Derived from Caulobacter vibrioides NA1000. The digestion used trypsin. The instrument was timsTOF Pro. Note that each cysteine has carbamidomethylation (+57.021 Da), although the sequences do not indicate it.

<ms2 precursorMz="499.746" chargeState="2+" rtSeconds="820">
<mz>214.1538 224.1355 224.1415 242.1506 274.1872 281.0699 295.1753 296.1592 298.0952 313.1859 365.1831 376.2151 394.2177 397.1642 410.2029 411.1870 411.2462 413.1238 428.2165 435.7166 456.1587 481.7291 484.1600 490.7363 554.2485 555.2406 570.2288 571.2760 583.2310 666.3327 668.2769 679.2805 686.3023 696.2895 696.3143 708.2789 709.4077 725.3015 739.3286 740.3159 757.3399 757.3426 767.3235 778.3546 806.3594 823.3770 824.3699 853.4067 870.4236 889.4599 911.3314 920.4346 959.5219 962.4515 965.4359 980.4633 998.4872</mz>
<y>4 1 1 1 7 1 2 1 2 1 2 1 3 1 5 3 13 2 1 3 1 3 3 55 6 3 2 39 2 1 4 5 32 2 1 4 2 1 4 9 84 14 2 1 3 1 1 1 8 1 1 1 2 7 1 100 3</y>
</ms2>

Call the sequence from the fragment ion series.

With a charge of 2+, the precursor at m/z 499.746 amounts to 997.477 Da as a neutral molecule.

With water plus a proton (19.018) as the starting point, the y ladder from the C-terminus reads:
y2 274.1872: +255.1694 = a mass that would fit R + V
y3 411.2462: +137.0590 = H
y4 571.2760: +160.0298 = C(+57.02)
y5 686.3023: +115.0263 = D
y6 757.3399: +71.0376 = A
y7 870.4236: +113.0837 = L/I
Difference between MH+ and the last y ion: 128.06 = Q

Starting from a proton (1.007), the b series reads from the N-terminus:
b2 242.1506: +241.1433 = a mass that would fit L/I + Q
b3 313.1859: +71.0353 = A
b4 428.2165: +115.0306 = D
b6 725.3015: +297.0850 = a mass that would fit C(+57.02) + H
b7 824.3699: +99.0684 = V
Interval from the last b ion to the full peptide (MH+ less H2O): 156.10 = R

Calculated mass 997.476 Da; matched peptide QIADCHVR. Caveat: nothing in these steps tells L from I.

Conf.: confident
Matched peaks:
  274.1872 y2
  411.2462 y3
  571.2760 y4
  686.3023 y5
  757.3399 y6
  870.4236 y7
  435.7166 y7^2
  242.1506 b2
  313.1859 b3
  428.2165 b4
  725.3015 b6
  824.3699 b7
  394.2177 y3-NH3
  554.2485 y4-NH3
  739.3286 y6-H2O
  740.3159 y6-NH3
  224.1415 b2-H2O
  295.1753 b3-H2O
  296.1592 b3-NH3
  410.2029 b4-H2O
  411.1870 b4-NH3
  570.2288 b5-H2O
  708.2789 b6-NH3
  806.3594 b7-H2O
  214.1538 a2
  490.7363 prec-H2O^2
  998.4872 prec
  298.0952 int(CH)
  397.1642 int(CHV)
  413.1238 int(DCH)
  484.1600 int(ADCH)